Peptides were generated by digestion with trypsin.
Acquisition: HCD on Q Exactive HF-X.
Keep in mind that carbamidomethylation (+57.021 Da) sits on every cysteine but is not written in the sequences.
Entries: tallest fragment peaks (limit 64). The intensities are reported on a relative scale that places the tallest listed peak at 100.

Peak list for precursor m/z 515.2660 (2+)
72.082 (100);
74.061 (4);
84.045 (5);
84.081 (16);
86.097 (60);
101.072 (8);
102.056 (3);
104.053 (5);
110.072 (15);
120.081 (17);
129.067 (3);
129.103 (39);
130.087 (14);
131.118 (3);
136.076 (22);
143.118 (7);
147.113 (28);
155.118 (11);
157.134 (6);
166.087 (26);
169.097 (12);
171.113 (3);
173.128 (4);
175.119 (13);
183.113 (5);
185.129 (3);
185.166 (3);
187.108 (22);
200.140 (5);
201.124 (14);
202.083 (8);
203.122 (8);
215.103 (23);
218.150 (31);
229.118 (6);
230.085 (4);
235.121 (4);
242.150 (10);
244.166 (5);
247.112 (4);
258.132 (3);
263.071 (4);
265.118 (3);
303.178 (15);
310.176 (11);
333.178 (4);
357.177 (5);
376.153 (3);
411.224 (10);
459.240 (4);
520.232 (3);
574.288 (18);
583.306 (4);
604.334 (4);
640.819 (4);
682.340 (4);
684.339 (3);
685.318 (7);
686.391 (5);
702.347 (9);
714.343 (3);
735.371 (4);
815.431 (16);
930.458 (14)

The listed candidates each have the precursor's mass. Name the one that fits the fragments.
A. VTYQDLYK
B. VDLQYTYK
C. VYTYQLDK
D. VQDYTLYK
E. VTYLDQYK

B = VDLQYTYK. Per candidate, the matched b and y ions number 4 for A, 8 for B, 2 for C, 3 for D and 4 for E.

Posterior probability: 99%
Matched peaks: 72.08 immonium V; 74.06 immonium T; 84.05 immonium Q-NH3; 84.08 immonium K-NH3; 86.10 immonium L/I; 101.07 immonium Q; 129.10 y1-H2O; 130.09 y1-NH3; 136.08 immonium Y; 147.11 y1; 187.11 a2; 201.12 int. DL-CO; 215.10 b2; 229.12 int. DL; 242.15 int. LQ; 265.12 int. YT; 310.18 y2; 357.18 int. DLQ; 411.22 y3; 574.29 y4; 684.34 y5-H2O; 685.32 y5-NH3; 702.35 y5; 815.43 y6; 930.46 y7